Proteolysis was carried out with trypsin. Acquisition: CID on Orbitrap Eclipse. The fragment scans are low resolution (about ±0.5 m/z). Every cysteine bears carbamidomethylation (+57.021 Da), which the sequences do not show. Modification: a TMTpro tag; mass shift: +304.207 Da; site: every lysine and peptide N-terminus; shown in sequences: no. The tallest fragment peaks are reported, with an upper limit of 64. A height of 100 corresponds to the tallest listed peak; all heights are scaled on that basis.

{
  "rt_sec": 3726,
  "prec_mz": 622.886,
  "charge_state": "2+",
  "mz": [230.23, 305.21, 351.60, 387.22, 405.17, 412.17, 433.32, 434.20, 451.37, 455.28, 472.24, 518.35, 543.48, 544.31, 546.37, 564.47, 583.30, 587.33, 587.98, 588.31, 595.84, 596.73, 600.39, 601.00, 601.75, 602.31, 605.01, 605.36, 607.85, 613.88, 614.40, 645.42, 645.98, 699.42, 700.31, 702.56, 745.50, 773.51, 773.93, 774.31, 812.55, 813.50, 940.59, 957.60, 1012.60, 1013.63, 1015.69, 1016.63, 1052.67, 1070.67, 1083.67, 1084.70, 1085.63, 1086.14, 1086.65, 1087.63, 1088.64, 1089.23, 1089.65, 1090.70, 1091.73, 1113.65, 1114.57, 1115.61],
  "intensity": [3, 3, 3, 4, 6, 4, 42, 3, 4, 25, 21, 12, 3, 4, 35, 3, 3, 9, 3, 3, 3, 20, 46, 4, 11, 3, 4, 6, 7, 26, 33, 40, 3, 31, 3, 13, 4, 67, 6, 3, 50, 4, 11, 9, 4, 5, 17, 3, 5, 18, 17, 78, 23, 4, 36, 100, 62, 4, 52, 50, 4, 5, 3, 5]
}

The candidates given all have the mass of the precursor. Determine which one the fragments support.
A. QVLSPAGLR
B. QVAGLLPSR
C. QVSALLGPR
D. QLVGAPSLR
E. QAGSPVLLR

Best fit: D

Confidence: 99%
Annotation: 472.24 is y4 | 543.48 is y5 | 600.39 is y6 | 699.42 is y7 | 812.55 is y8 | 433.32 is b1 | 546.37 is b2 | 645.42 is b3 | 702.56 is b4 | 773.51 is b5 | 957.60 is b7 | 1070.67 is b8 | 455.28 is y4-NH3 | 583.30 is y6-NH3 | 940.59 is b7-NH3 | 1052.67 is b8-H2O | 518.35 is a2 | 745.50 is a5 | 613.88 is precursor-H2O^2 | 434.20 is b1 isotope | 700.31 is y7 isotope | 813.50 is y8 isotope